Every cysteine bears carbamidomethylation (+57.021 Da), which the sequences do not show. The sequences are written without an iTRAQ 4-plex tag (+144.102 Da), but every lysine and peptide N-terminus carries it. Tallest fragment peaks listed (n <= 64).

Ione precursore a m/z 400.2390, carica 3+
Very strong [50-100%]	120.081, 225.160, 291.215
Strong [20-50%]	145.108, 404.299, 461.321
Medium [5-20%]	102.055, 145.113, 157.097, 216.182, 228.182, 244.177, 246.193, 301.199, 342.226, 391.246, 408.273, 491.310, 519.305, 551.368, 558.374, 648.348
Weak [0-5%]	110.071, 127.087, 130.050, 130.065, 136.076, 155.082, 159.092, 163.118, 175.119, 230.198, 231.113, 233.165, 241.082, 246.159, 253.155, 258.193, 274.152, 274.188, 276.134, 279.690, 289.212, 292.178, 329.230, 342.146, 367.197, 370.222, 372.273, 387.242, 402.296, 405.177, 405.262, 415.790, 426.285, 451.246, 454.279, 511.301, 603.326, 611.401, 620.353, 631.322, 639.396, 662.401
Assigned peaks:
* 291.22 = y1+
* 404.30 = y2+
* 551.37 = y3+
* 244.18 = b1+
* 391.25 = b2+
* 519.31 = b3+
* 648.35 = b4+
* 274.19 = y1-NH3+
* 662.40 = y4-H2O+
* 631.32 = b4-NH3+
* 216.18 = a1+
* 491.31 = a3+
* 620.35 = a4+
* 276.13 = int(FQ)
* 405.18 = int(FQE)
* 102.06 = immonium E
* 120.08 = immonium F
* 145.11 = cleaved tag
Rank 1: VFQEFIK
Assignment confidence: 99%
Chemical formula: C53[13C]6H91N11[15N]2O13
Bond coverage: 6 of 6
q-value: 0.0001
Organism: Mus musculus
Observed mass: 1197.695 Da

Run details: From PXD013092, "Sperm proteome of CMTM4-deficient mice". Organism(s): Mus musculus. Cmtm4 knockout mice made by CRISPR-Cas9 show male infertility. Sperm proteins from pooled knockout and wild-type mice were compared by iTRAQ-labelled quantitative proteomics. Recorded for this sample: material: sperm; itraq mix: Cmtm4 knockout and wild type. enzyme=trypsin. The spectra were recorded on Q Exactive.